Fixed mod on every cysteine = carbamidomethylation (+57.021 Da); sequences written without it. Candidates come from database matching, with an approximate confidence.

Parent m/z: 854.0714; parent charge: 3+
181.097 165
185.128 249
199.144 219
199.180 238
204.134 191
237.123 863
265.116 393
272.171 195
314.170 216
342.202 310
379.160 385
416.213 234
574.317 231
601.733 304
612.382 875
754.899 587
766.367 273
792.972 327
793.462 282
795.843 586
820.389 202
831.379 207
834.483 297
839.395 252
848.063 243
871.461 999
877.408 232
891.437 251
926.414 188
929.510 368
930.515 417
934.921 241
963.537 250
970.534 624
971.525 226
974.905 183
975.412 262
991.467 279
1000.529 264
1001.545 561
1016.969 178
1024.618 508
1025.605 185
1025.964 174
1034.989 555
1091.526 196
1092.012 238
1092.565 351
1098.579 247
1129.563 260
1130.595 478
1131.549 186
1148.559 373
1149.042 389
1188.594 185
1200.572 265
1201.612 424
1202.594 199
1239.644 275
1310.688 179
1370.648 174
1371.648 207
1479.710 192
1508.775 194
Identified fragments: 272.171 [y2 +PR]; 612.382 [y6]; 871.461 [y9 +GSD]; 970.534 [y10 +V]; 1098.579 [y11 +Q]; 820.389 [y16++]; 877.408 [y17++ +N]; 934.921 [y18++ +D]; 991.467 [y19++ +L]; 1034.989 [y20++ +S]; 1091.526 [y21++ +L]; 1148.559 [y22++ +N]; 265.116 [b2 +TY]; 379.160 [b3 +N]; 926.414 [y18-NH3++]; 1025.964 [y20-H2O++]; 237.123 [a2]; 848.063 [precursor-H2O+++]
Call: TYNLSLDNGGEFLQVGSDGGLLPR and a calcium ion in place of two protons (+37.947 Da), position not fixed by the fragments (confidence 90%)
From protein: Spore copper-dependent laccase (Outer coat) (BATR1942_00660, A0ABN3Z8T9); Species: Bacillus atrophaeus

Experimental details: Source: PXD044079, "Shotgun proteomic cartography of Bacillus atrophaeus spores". In terms of species, the sample is from Bacillus atrophaeus ATCC 9372. The sample: strain: ATCC 9372; material: spores; extract: SDS-PAGE single band, trypsin digest. Digestion enzyme: trypsin. The instrument used was Q Exactive HF.